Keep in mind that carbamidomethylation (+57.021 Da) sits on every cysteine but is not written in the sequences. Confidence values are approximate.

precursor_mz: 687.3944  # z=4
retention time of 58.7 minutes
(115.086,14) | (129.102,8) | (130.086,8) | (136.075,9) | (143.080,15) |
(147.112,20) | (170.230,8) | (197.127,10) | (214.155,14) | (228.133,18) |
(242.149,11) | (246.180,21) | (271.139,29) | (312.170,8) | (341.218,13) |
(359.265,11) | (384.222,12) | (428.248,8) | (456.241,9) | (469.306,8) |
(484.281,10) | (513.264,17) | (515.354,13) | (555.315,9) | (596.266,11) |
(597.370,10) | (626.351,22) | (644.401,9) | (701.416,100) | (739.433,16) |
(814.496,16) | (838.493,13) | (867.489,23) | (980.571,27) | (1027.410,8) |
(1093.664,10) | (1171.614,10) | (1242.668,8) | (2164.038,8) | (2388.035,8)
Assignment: AAQIELLQLLVQIAAENNLGEGVIVK
Posterior probability: 99%
PTMs: none; Formula: C123H212N32O38; Monoisotopic mass: 2745.5640 Da; Mass error: -5.7 ppm; Explained intensity: 77%; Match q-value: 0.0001; Precursor neutral mass: 2745.548 Da
Assigned peaks: a2 (115.09), y1-H2O (129.10), y1-NH3 (130.09), b2 (143.08), y1 (147.11), int(QI-CO) (214.16), int(VQ) (228.13), int(QI) (242.15), y2 (246.18), b3 (271.14), int(LVQ) (341.22), y3 (359.27), b4 (384.22), b5 (513.26), y5 (515.35), b6 (626.35), y6 (644.40), y7 (701.42), b7 (739.43), y8 (814.50), b8 (867.49), b9 (980.57), b10 (1093.66), y11 (1171.61), y12 (1242.67)

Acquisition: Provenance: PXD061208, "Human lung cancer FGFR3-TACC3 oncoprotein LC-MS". Organism of origin: Homo sapiens. Proteolysis: trypsin. The instrument was Orbitrap Exploris 480, and the fragmentation method was HCD.